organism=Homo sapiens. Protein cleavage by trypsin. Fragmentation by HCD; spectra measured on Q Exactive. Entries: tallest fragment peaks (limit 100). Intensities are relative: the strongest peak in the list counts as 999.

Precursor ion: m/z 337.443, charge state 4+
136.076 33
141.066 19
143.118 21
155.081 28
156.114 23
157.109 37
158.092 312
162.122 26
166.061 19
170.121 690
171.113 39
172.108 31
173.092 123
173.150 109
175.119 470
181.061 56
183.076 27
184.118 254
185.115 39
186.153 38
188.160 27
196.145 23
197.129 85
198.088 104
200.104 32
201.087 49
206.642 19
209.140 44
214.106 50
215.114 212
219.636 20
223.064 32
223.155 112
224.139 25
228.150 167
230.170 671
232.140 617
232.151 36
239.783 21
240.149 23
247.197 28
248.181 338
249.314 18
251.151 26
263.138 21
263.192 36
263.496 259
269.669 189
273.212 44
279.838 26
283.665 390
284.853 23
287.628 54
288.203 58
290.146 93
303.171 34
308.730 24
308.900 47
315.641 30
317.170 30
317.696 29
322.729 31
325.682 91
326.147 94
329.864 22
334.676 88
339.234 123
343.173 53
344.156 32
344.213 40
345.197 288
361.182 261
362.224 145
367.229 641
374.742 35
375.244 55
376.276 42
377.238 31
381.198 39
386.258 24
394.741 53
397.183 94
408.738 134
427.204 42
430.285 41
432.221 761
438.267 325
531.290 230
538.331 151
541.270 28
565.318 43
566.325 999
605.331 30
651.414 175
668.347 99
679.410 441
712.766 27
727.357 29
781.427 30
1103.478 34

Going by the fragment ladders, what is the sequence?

A precursor at m/z 337.443 with charge 4+ means a neutral mass of 1345.743 Da.

y series from the C-terminal end, starting value H2O + H+ (19.018):
y1 175.119: +156.101 = R
y2 232.140: +57.021 = G
y3 361.182: +129.042 = E
y4 432.221: +71.039 = A
y5 531.290: +99.069 = V
y6 668.347: +137.057 = H
y7 781.427: +113.080 = L/I
The whole peptide (MH+) lies 565.32 above the last y ion, matching a gap, not read here

b series | from N-terminus | start H+ (1.007):
b1 367.229: +366.222 = H with the terminal +229.16
b2 438.267: +71.038 = A
b3 566.325: +128.058 = Q
b4 679.410: +113.085 = L/I

The peptide in the match is (tmt)-HAQIHVAEGR, at 1345.742 Da by calculation. These steps cannot tell L from I.

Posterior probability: 0.99
Matched peaks: 143.118 int(VA-CO); 157.109 y1-H2O; 158.092 y1-NH3; 171.113 int(VA); 172.108 int(AQ-CO); 173.092 int(AE-CO); 175.119 y1; 183.076 int(AE-H2O); 184.118 b1++; 200.104 int(AQ); 201.087 int(AE); 215.114 y2-NH3; 219.636 b2++; 223.155 int(IH-CO); 230.170 cleaved tag; 232.140 y2; 251.151 int(IH); 283.665 b3++; 334.676 y6++; 339.234 a1; 343.173 y3-H2O; 344.156 y3-NH3; 361.182 y3; 367.229 b1; 408.738 b5++; 432.221 y4; 438.267 b2; 531.290 y5; 538.331 a3; 566.325 b3; 651.414 a4; 668.347 y6; 679.410 b4; 781.427 y7